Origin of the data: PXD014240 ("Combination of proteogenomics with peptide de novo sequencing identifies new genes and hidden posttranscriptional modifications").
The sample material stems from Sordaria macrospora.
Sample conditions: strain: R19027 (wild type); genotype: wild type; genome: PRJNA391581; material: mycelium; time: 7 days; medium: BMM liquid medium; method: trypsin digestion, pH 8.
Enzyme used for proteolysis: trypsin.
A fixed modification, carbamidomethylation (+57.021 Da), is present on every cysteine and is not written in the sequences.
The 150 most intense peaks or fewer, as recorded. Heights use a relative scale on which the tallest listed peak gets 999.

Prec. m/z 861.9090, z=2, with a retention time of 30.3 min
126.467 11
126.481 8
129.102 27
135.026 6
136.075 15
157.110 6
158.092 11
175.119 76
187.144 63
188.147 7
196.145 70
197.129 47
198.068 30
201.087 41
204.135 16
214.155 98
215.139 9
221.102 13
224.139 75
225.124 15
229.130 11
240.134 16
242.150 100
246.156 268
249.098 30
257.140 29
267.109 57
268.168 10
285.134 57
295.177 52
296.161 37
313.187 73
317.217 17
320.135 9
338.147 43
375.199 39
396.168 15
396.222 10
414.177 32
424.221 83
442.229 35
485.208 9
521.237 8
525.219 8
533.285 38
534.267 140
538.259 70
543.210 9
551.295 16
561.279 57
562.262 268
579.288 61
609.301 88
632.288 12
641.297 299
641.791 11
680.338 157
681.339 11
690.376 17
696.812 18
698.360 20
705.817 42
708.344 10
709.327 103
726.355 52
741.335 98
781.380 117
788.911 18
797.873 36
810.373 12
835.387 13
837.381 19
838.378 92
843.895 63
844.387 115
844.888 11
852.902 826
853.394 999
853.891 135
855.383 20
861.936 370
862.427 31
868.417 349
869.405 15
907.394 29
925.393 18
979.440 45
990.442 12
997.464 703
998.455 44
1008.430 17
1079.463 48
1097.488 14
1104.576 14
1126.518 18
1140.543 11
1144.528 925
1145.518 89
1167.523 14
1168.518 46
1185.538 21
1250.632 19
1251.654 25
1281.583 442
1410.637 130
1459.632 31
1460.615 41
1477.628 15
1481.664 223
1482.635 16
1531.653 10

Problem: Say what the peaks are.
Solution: y1 = 175.119; y2 = 246.156; y3 = 375.199; y4 = 538.259; y5 = 609.301; y6 = 680.338; y7 = 781.380; y8 = 868.417; y9 = 997.464; y10 = 1144.528; y11 = 1281.583; y11++ = 641.297; y12 = 1410.637; y12++ = 705.817; y13 = 1481.664; y13++ = 741.335; y14++ = 797.873; b2 = 242.150; b3 = 313.187; b4 = 442.229; b5 = 579.288; b6 = 726.355; y1-H2O = 157.110; y1-NH3 = 158.092; y2-NH3 = 229.130; y4-NH3 = 521.237; y9-H2O = 979.440; y10-H2O = 1126.518; y11-H2O++ = 632.288; y12-H2O++ = 696.812; b2-H2O = 224.139; b2-NH3 = 225.124; b3-H2O = 295.177; b3-NH3 = 296.161; b4-H2O = 424.221; b5-H2O = 561.279; b5-NH3 = 562.262; b6-H2O = 708.344; b6-NH3 = 709.327; b7-H2O = 837.381; b7-NH3 = 838.378; b10-NH3 = 1097.488; b11-NH3 = 1168.518; a2 = 214.155; a5 = 551.295; a6 = 698.360; precursor-H2O++ = 852.902; precursor-NH3++ = 853.394; int. AE = 201.087; int. EH-H2O = 249.098; int. HF-CO = 257.140; int. EH = 267.109; int. HF = 285.134; int. AEH-H2O = 320.135; int. AEH = 338.147; int. EHF-H2O = 396.168; int. EHF = 414.177; imm Y = 136.075; y6 isotope = 681.339; precursor-NH3++ isotope = 853.891

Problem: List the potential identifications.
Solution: QLAEHFESTAAYEAR, probability 99%